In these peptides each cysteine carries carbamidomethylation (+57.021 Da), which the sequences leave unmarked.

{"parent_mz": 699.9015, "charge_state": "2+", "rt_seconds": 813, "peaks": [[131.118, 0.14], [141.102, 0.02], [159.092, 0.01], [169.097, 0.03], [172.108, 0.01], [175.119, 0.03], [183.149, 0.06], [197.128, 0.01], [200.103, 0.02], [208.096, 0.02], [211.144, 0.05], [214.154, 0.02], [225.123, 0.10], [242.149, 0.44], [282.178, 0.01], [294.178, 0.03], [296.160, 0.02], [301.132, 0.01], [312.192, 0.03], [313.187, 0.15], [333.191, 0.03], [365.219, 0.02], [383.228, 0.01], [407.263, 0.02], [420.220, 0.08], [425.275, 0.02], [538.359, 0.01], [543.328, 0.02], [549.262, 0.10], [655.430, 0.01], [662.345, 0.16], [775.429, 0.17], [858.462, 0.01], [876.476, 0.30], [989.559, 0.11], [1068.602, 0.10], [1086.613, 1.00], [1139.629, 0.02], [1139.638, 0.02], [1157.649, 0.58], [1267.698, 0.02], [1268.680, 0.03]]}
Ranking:
1. LQAPLTLLESSAR - 99%
Chemical formula: C61H107N17O20 | Monoisotopic mass: 1397.7878 Da | Matched intensity: 93% | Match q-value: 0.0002 | Stretches of unproven order: L1-Q2, S11-A12
Interpreted peaks: 1086.61 y10 | 1157.65 y11 | 242.15 b2 | 876.48 y8 | 775.43 y7 | 662.35 y6 | 313.19 b3 | 989.56 y9 | 1068.60 y10-H2O | 225.12 b2-NH3 | 549.26 y5 | 420.22 y4 | 183.15 int PL-CO | 211.14 int PL | 312.19 int PLT | 294.18 int PLT-H2O | 1268.68 y12-NH3 | 333.19 y3 | 175.12 y1 | 169.10 int AP | 425.28 int PLTL | 200.10 int QA | 1267.70 y12-H2O | 141.10 int AP-CO | 214.15 a2 | 1139.64 y11-H2O | 296.16 b3-NH3 | 282.18 int APL | 383.23 int APLT | 858.46 y8-H2O | 538.36 int PLTLL | 172.11 int QA-CO

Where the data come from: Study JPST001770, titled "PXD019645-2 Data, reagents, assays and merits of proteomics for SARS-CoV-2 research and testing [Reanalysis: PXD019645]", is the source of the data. Peptides were produced with trypsin as the protease. Recorded on Orbitrap Fusion Lumos.